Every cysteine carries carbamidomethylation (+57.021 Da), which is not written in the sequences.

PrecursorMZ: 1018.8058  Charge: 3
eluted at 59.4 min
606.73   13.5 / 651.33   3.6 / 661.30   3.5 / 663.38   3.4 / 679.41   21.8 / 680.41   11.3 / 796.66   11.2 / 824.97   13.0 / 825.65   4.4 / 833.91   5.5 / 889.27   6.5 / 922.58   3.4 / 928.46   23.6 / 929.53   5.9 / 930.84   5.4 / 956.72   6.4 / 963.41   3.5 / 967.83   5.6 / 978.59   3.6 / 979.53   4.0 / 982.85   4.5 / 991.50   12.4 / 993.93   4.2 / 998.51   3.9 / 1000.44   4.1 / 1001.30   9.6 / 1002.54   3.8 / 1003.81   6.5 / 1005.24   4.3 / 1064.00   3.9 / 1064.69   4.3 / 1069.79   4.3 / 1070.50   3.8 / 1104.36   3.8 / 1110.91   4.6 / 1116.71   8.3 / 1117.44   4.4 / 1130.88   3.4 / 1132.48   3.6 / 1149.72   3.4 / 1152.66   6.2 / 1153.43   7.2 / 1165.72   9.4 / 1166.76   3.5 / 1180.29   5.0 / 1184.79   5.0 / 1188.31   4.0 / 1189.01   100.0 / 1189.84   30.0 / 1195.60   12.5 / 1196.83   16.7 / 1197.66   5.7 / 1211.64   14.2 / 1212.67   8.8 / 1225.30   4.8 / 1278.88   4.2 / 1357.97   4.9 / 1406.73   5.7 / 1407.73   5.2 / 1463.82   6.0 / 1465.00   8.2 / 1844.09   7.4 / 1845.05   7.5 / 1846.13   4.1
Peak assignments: none
Top hit: no reliable match

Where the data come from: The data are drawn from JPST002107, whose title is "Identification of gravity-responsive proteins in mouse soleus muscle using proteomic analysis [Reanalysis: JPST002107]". Sample origin: Mus musculus. The sample: strain: C57BL/6J; material: soleus muscle; treatment: hypergravity. The proteins underwent trypsin digestion. Run on LTQ Orbitrap Elite. Fragment masses are of low resolution, good to about 0.5 m/z.